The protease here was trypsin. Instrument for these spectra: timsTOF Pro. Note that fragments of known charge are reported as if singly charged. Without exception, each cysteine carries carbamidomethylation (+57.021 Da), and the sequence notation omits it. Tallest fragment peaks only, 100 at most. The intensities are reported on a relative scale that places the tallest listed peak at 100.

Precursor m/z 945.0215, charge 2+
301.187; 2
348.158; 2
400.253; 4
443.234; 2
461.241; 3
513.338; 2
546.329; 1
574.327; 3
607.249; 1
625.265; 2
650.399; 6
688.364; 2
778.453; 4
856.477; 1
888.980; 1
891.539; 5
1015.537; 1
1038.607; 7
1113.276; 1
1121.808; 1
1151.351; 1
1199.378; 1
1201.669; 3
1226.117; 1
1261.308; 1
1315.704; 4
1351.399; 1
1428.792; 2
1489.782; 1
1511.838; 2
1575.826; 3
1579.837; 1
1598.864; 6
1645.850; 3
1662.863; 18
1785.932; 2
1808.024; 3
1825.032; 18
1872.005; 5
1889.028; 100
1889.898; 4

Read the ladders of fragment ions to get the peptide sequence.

At charge 2+, a precursor m/z of 945.0215 gives a neutral mass of 1888.028 Da.

In the y series, reading runs from the C-terminus and begins at water plus a proton (19.018):
y(n) 301.187: +282.169 = a gap, not read here
y(n) 400.253: +99.066 = V
y(n) 513.338: +113.085 = L/I
y(n) 650.399: +137.061 = H
y(n) 778.453: +128.054 = Q
y(n) 891.539: +113.086 = L/I
y(n) 1038.607: +147.068 = F
y(n) 1201.669: +163.062 = Y
y(n) 1315.704: +114.035 = N
y(n) 1428.792: +113.088 = L/I
y(n) 1575.826: +147.034 = M(+15.99)
y(n) 1662.863: +87.037 = S
MH+ minus the last y ion: 226.17 = a gap consistent with L/I + L/I

The b-ion series, read from the N-terminus, with a start of 1.007 (one proton):
b(n) 461.241: +460.234 = a gap, not read here
b(n) 574.327: +113.086 = L/I
b(n) 688.364: +114.037 = N
b(n) 1489.782: +801.418 = a gap, not read here

These steps get as far as (226.17 Da)SM(ox)LNYFLQHLV(282.169 Da), leaving the gaps open. I and L are not distinguished.

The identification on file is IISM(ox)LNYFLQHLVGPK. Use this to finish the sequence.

The gap of 226.17 is II, calculated 226.168.
The gap of 282.169 is GPK, calculated 282.169.
Peptide mass: 1888.028 Da (calculated).

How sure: 0.99
Peak annotations:
301.187 → y3
348.158 → internal ISM(ox)
400.253 → y4
443.234 → b4-H2O
461.241 → b4
513.338 → y5
546.329 → a5
574.327 → b5
650.399 → y6
688.364 → b6
778.453 → y7
891.539 → y8
1038.607 → y9
1201.669 → y10
1315.704 → y11
1428.792 → y12
1489.782 → b12
1511.838 → y13-CH4SO
1575.826 → y13
1598.864 → y14-CH4SO
1645.850 → b14
1662.863 → y14
1889.028 → parent